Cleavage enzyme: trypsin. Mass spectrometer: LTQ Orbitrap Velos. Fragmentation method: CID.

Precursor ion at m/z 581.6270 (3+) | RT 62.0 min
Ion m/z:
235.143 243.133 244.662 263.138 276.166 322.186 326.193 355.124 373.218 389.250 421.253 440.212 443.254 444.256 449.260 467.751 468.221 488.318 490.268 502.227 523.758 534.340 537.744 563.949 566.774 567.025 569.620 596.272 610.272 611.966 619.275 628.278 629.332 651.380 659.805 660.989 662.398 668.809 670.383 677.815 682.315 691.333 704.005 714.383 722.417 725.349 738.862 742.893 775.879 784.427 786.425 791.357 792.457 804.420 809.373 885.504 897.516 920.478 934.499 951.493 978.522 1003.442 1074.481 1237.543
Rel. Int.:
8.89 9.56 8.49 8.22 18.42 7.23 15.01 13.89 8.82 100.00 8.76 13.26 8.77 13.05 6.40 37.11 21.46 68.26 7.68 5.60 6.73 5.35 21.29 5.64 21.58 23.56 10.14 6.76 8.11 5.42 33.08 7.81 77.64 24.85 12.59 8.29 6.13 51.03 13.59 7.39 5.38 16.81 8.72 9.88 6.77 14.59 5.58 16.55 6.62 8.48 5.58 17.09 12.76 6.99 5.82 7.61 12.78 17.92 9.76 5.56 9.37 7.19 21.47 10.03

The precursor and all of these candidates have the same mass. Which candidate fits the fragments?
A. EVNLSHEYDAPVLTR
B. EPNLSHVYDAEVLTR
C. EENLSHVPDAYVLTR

Candidate C, EENLSHVPDAYVLTR. Matched fragment ions of the b and y series: 9 for A, 6 for B and 14 for C.

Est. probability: 99%
Peak assignments: {"276.166": "y2", "389.250": "y3", "488.318": "y4", "244.662": "y4++", "651.380": "y5", "326.193": "y5++", "722.417": "y6", "934.499": "y8", "467.751": "y8++", "629.332": "y11++", "742.893": "y13++", "809.373": "b7", "628.278": "b11++", "677.815": "b12++", "355.124": "b3-H2O", "1003.442": "b9-H2O", "502.227": "b9-H2O++", "1074.481": "b10-H2O", "537.744": "b10-H2O++", "1237.543": "b11-H2O", "619.275": "b11-H2O++", "668.809": "b12-H2O++", "725.349": "b13-H2O++", "775.879": "b14-H2O++", "235.143": "internal-YV-CO", "263.138": "internal-YV"}